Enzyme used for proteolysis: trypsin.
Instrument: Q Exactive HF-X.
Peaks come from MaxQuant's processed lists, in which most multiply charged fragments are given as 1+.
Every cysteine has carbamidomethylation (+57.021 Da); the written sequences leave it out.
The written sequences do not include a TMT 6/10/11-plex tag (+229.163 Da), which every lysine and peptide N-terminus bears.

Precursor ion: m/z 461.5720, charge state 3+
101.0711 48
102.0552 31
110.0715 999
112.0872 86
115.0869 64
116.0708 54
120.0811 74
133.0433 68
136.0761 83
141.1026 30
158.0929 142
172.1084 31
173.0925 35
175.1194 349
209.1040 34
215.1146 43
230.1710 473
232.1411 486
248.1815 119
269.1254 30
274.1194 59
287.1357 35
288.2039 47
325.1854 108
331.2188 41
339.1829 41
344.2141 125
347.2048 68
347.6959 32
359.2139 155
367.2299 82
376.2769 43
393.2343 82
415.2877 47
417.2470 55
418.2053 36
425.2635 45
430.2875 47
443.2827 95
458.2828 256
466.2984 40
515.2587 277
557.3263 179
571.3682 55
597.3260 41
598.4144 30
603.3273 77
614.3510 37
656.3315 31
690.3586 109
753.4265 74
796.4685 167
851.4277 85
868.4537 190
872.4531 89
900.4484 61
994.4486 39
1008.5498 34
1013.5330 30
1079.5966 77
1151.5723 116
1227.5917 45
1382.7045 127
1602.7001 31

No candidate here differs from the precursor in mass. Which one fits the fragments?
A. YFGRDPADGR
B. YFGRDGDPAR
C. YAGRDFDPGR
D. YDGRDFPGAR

Answer: A
Series b and y, matched ions: 9 for A, 7 for B, 4 for C and 2 for D.

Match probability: 99%
Peak annotations:
112.09	imm(R-17)
120.08	imm(F)
136.08	imm(Y)
158.09	y1-17
175.12	y1
215.11	y2-17
230.17	tag ion
232.14	y2
393.23	b1
418.21	y4
515.26	y5
597.33	b3
753.43	b4
851.43	b5-17
868.45	b5
1151.57	b8
1382.70	parent